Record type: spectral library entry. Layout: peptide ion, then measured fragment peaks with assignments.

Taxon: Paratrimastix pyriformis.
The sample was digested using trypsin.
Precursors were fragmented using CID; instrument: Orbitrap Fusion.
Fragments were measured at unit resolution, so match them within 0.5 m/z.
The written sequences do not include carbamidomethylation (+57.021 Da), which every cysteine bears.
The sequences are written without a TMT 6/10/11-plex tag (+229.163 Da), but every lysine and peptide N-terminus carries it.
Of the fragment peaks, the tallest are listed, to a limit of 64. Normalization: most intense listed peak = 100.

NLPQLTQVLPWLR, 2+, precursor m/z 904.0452
344.2|35.57[b1] 376.3|5.11 429.4|21.17[a2] 430.3|5.21 457.3|34.42[b2] 458.3|13.26[b2 13C] 547.1|4.61 554.3|7.71
555.3|7.29 562.4|4.76 571.4|20.68[y4] 572.2|6.93 648.4|4.56 682.4|11.08[b4] 683.4|8.76 684.4|10.13[y5]
685.3|7.40 686.3|6.74 763.3|4.89 772.0|8.84 779.5|4.91 783.4|7.37[y6] 786.7|6.79 795.4|7.99[b5]
824.4|4.57 827.6|4.64 859.8|10.50 863.1|4.76 864.8|4.82 877.5|5.85 881.4|14.53 882.3|8.25
883.5|4.62 885.8|4.97 887.6|5.94 893.1|11.36 893.9|6.11 895.9|52.49[precursor-17^2] 989.0|6.84 990.0|4.62
1012.7|5.75[y8] 1013.6|4.96 1023.7|5.74 1024.6|7.86[b7] 1025.5|9.98 1111.4|6.13 1123.7|18.42[b8] 1124.7|8.39[b8 13C]
1125.8|5.21 1126.6|10.03 1219.3|6.79 1236.9|13.92[b9] 1237.8|25.88 1350.8|42.72[y11] 1351.9|100.00 1352.8|9.87
1353.7|6.98 1464.2|5.23 1465.1|14.45 1579.0|8.62 1650.0|4.96 1652.0|5.89 1652.9|11.09 1654.0|9.77
Estimated probability: 99%